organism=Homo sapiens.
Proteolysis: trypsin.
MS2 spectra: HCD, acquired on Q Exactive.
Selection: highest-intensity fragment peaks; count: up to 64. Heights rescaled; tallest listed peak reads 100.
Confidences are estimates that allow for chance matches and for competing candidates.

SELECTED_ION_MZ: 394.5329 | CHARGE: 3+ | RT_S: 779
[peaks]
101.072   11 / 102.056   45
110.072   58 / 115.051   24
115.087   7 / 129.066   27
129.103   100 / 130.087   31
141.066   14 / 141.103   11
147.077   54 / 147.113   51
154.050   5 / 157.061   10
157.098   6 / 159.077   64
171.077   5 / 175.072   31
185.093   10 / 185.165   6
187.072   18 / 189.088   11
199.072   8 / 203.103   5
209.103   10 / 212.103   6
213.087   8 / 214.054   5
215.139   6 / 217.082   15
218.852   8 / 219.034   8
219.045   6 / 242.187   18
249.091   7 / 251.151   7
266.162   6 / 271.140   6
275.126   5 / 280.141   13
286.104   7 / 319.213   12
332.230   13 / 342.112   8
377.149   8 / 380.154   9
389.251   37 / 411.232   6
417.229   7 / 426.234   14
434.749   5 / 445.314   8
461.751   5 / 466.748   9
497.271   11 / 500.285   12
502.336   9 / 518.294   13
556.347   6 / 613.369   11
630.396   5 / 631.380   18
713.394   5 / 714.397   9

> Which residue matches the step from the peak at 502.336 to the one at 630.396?
Delta = 128.060; match: glutamine (Q) (residue mass 128.059).

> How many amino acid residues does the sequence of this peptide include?
The peptide has 9 residues.

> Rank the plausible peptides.
  SSETM(+15.99)QLK(+114.04)K (99%)

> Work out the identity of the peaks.
147.11 [y1], 389.25 [y2], 502.34 [y3], 630.40 [y4], 175.07 [b2], 129.10 [y1-H2O], 130.09 [y1-NH3], 613.37 [y4-NH3], 157.06 [b2-H2O], 286.10 [b3-H2O], 147.08 [a2], 377.15 [int(TM(+15.99)Q)], 101.07 [Imm-Q], 102.06 [Imm-E]